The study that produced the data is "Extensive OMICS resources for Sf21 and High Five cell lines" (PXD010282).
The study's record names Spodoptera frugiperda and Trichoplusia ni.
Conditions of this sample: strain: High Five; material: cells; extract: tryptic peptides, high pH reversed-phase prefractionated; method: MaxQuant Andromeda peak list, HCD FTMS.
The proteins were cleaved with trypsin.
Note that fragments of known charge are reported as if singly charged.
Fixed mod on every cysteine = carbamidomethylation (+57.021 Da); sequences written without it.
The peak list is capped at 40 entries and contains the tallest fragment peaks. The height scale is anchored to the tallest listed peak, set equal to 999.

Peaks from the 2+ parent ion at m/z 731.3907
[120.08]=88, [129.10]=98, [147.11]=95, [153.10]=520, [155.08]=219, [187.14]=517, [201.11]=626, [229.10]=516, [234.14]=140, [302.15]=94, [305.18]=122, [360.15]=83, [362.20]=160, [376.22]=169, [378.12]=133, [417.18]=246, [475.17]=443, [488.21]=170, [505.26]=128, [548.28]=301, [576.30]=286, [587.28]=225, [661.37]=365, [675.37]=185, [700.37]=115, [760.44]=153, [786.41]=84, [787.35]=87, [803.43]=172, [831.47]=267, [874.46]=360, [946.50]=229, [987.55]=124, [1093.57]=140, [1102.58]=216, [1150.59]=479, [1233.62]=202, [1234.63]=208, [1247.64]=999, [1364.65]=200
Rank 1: TIPGFDAVIWNTK
How sure: confident
Competing matches: nothing close
Protein: Glyoxylate reductase/hydroxypyruvate reductase (LOC113497316, A0A7E5VWY3); Residues: 46-58; Organism: Trichoplusia ni; Order not shown by the fragments: T1-I2, N11-T12
Ion assignments: 147.11 y1; 362.20 y3; 548.28 y4; 661.37 y5; 760.44 y6; 831.47 y7; 946.50 y8; 1093.57 y9; 1150.59 y10; 1247.64 y11; 129.10 y1-H2O; 187.14 a2; 302.15 int PGF; 417.18 int PGFD; 488.21 int PGFDA; 120.08 immonium F